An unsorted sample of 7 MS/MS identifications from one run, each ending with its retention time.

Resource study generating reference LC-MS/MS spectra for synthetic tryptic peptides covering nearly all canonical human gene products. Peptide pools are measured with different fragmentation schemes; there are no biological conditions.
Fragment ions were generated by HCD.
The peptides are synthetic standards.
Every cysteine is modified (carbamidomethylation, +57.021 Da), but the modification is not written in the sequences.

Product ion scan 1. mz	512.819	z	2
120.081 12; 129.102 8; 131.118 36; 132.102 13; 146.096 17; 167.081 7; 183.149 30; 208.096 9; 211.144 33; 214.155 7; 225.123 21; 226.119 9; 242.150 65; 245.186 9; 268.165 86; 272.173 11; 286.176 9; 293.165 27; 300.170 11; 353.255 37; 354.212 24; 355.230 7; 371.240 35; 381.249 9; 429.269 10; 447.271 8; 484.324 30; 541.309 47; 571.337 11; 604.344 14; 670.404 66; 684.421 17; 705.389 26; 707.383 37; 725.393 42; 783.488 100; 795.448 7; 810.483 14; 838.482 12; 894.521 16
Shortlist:
- LQLWLPRV, 0.99
Peak labels: 783.488 is y6, 670.404 is y5, 242.150 is b2, 541.309 is b4, 371.240 is y3, 211.144 is int. LP, 183.149 is int. LP-CO, 484.324 is y4, 354.212 is y3-NH3, 225.123 is b2-NH3, 894.521 is y7-NH3, 300.170 is int. LW, 214.155 is a2, 355.230 is b3
Retention time: 55.9 min

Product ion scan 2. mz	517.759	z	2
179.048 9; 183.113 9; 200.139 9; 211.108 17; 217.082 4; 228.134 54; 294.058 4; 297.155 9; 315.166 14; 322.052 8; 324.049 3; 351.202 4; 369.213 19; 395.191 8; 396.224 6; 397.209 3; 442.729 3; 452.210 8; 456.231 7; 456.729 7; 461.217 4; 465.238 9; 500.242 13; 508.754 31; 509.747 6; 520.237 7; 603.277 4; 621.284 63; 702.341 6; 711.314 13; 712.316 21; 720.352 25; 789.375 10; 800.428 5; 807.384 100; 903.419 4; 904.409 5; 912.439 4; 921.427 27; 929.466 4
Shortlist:
- LNSVTREES, 0.99
Peak labels: 807.384 is y7, 621.284 is y5, 228.134 is b2, 508.754 is precursor-H2O++, 921.427 is y8, 720.352 is y6, 211.108 is b2-NH3, 315.166 is b3, 789.375 is y7-H2O, 465.238 is b8++, 297.155 is b3-H2O, 200.139 is a2, 395.191 is y7-H2O++, 452.210 is y8-H2O++, 520.237 is y4, 456.729 is b8-NH3++, 456.231 is b8-H2O++, 702.341 is y6-H2O, 396.224 is b4-H2O, 904.409 is y8-NH3, 800.428 is b7, 217.082 is y2-H2O, 929.466 is b8, 461.217 is y8++, 603.277 is y5-H2O, 903.419 is y8-H2O, 912.439 is b8-NH3, 397.209 is b4-NH3
Retention time: 15.9 min

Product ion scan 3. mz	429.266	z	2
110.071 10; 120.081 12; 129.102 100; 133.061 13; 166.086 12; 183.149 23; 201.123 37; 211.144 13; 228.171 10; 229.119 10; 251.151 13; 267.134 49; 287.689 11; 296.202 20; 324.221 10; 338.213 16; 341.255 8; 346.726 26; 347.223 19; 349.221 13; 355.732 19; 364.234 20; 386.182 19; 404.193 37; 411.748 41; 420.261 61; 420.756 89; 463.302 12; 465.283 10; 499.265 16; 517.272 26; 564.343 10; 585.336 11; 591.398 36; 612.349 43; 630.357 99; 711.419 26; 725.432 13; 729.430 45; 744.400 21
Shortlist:
- KVILHTF, 0.99
Peak labels: 630.357 is y5, 420.756 is precursor-NH3++, 420.261 is precursor-H2O++, 267.134 is y2, 729.430 is y6, 612.349 is y5-H2O, 404.193 is y3, 591.398 is b5, 346.726 is b6++, 517.272 is y4, 711.419 is y6-H2O, 296.202 is b5++, 364.234 is int. ILH, 386.182 is y3-H2O, 338.213 is b6-NH3++, 499.265 is y4-H2O, 211.144 is b2-NH3, 251.151 is int. LH, 166.086 is y1, 120.081 is immonium F, 463.302 is int. VILH, 287.689 is b5-NH3++, 110.071 is immonium H, 228.171 is b2, 465.283 is int. ILHT, 341.255 is b3
Retention time: 31.6 min

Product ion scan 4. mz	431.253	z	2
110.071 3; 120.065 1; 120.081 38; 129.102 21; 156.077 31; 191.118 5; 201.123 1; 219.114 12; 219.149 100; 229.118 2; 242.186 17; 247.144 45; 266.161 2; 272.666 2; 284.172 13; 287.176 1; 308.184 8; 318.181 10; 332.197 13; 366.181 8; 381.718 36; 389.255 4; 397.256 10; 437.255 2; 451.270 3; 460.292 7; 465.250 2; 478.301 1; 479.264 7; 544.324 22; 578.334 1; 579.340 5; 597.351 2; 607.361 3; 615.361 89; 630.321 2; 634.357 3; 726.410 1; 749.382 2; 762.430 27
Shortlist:
- VFAFLKH, 0.99
Peak labels: 219.149 is a2, 615.361 is y5, 247.144 is b2, 120.081 is immonium F, 381.718 is y6++, 156.077 is y1, 762.430 is y6, 544.324 is y4, 242.186 is int. LK, 284.172 is y2, 332.197 is int. AFL, 219.114 is int. FA, 318.181 is b3, 397.256 is y3, 308.184 is y5++, 366.181 is int. FAF, 460.292 is int. AFLK, 479.264 is int. FAFL, 191.118 is int. FA-CO, 389.255 is int. FLK, 110.071 is immonium H, 437.255 is a4, 465.250 is b4, 272.666 is y4++, 266.161 is y2-H2O, 578.334 is b5
Retention time: 35.8 min

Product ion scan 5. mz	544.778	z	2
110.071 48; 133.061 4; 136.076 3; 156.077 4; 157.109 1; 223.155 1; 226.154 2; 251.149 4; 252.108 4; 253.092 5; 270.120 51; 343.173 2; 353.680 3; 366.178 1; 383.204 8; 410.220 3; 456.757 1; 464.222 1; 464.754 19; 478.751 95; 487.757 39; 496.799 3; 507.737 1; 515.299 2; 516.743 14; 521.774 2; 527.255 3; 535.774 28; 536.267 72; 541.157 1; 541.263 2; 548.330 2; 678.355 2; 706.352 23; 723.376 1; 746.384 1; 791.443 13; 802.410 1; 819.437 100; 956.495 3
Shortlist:
- RGESIYLHN, 0.99
Peak labels: 819.437 is b7, 478.751 is b8++, 536.267 is precursor-NH3++, 270.120 is y2, 110.071 is immonium H, 535.774 is precursor-H2O++, 706.352 is b6, 791.443 is a7, 383.204 is y3, 253.092 is y2-NH3, 251.149 is int. LH, 252.108 is y2-H2O, 133.061 is y1, 353.680 is b6++, 956.495 is b8, 410.220 is b7++, 136.076 is immonium Y, 678.355 is a6, 343.173 is b3, 802.410 is b7-NH3, 366.178 is y3-NH3, 223.155 is int. LH-CO, 746.384 is y6
Retention time: 22.6 min

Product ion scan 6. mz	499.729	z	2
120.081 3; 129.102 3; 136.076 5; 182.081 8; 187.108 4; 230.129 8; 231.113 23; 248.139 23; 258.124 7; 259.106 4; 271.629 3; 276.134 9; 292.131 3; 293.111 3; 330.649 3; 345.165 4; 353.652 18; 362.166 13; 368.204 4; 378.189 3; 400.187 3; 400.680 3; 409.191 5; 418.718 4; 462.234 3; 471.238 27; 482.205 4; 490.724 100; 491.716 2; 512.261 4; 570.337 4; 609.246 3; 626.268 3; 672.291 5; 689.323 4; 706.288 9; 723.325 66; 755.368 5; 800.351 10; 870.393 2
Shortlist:
- QFPRCQY, 0.99
Peak labels: 490.724 is precursor-H2O++, 723.325 is y5, 248.139 is a2, 353.652 is y5-NH3++, 362.166 is y5++, 800.351 is b6-NH3, 276.134 is b2, 182.081 is y1, 258.124 is b2-H2O, 409.191 is b6++, 136.076 is immonium Y, 672.291 is b5-NH3, 689.323 is b5, 259.106 is b2-NH3, 512.261 is b4-NH3, 345.165 is b5++, 400.187 is b6-H2O++, 626.268 is y4, 609.246 is y4-NH3, 400.680 is b6-NH3++, 120.081 is immonium F, 293.111 is y2-NH3, 292.131 is y2-H2O, 870.393 is y6
Retention time: 25.2 min

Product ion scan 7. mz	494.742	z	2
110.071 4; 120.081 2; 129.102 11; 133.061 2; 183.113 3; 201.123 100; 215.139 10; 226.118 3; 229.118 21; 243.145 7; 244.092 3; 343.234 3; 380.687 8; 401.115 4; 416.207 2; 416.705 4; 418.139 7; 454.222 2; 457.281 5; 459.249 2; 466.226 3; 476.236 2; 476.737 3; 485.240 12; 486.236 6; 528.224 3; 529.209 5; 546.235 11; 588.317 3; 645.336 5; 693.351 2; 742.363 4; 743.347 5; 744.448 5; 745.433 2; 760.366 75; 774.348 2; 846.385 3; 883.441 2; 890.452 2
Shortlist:
- DIDGMNKPV, 0.99
Peak labels: 201.123 is a2, 760.366 is y7, 229.118 is b2, 215.139 is y2, 380.687 is y7++, 418.139 is int. DGMN, 243.145 is int. NK, 457.281 is y4, 645.336 is y6, 588.317 is y5, 343.234 is y3, 774.348 is b7
Retention time: 25.9 min